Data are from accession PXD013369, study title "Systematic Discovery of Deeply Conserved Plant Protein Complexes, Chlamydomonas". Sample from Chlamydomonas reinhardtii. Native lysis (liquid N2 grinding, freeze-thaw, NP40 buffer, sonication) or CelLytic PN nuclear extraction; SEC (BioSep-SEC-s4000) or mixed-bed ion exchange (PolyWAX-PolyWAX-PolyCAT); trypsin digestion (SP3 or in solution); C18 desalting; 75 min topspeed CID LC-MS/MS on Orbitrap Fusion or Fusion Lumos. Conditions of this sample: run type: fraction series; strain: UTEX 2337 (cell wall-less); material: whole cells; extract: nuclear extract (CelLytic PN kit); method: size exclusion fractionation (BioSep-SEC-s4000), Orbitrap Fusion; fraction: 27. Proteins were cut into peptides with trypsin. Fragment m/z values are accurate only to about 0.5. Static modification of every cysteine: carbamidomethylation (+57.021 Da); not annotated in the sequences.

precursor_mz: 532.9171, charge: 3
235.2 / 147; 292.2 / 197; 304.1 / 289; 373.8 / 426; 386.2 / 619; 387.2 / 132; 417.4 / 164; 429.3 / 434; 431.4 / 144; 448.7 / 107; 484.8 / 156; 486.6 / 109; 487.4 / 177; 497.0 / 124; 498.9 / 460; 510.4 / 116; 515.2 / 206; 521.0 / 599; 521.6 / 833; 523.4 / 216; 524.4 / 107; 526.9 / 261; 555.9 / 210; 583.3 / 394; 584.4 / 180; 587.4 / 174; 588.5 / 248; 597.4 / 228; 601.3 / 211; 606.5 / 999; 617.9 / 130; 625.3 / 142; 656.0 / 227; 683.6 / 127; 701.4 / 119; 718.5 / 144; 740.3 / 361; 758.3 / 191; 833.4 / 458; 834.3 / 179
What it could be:
  RWPFMDYNTPGGR 0.99
Mods: none
Formula: C72H101N21O19S
Explained intensity: 41%
Backbone bonds with an ion: 7 of 12
From protein: Nucleotide-diphospho-sugar transferase domain-containing protein (CHLRE_07g347750v5, A0A2K3DL22)
Location: 773-785
Species: Chlamydomonas reinhardtii
Stretches of unproven order: R1-F4, P10-G11, G12-R13
Assignments:
  386.2 y4
  387.2 y4+i
  417.4 b6^2
  487.4 y5
  498.9 b7^2
  555.9 b8^2
  587.4 b4
  597.4 b9-H2O^2
  601.3 y6
  606.5 b9^2
  683.6 b11^2
  701.4 b5-NH3
  718.5 b5
  833.4 b6
  834.3 b6+i